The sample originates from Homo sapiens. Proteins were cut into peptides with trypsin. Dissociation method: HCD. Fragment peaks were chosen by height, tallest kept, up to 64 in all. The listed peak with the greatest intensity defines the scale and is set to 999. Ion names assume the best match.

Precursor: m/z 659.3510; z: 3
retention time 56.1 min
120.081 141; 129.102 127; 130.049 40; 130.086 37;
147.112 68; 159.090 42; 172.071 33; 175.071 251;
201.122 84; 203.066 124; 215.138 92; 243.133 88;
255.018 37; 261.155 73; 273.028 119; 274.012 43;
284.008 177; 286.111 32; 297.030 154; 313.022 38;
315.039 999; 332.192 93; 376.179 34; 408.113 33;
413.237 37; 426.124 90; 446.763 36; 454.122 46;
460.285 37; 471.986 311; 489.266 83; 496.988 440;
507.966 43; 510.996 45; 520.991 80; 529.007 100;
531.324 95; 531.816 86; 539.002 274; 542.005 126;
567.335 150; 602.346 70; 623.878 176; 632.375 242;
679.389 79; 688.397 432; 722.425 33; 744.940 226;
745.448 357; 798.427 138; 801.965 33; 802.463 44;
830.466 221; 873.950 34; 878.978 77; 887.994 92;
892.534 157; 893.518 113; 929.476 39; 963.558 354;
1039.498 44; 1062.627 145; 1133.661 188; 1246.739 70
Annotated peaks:
- 147.11: y1+
- 332.19: y3+
- 460.29: y4+
- 531.32: y5+
- 632.38: y6+
- 745.45: y7+
- 446.76: y8++
- 963.56: y9+
- 1062.63: y10+
- 531.82: y10++
- 1133.66: y11+
- 567.34: y11++
- 1246.74: y12+
- 623.88: y12++
- 688.40: y13++
- 744.94: y14++
- 801.97: y15++
- 830.47: y16++
- 203.07: b2+
- 129.10: y1-H2O+
- 130.09: y1-NH3+
- 201.12: y2-NH3+
- 679.39: y13-H2O++
- 878.98: y17-NH3++
- 175.07: a2+
- 172.07: int(NG)
- 215.14: int(LT)
- 243.13: int(LE)
- 286.11: int(NGN)
- 413.24: int(ELAV)
- 120.08: Imm-F
- 802.46: y15++ isotope
What it could be:
#1 DSNGNLELAVAFLTAKNAK 99%
Formula: C86H142N24O29
Calculated monoisotopic mass: 1975.0375 Da
Mass error: -3.2 ppm
Bonds covered: 16 of 18
Source protein: Ubiquitin carboxyl-terminal hydrolase 25 (USP25, Q9UHP3)
Species: Homo sapiens
Observed mass: 1975.031 Da
Order not fixed by the main ion series: D1-S2, N17-A18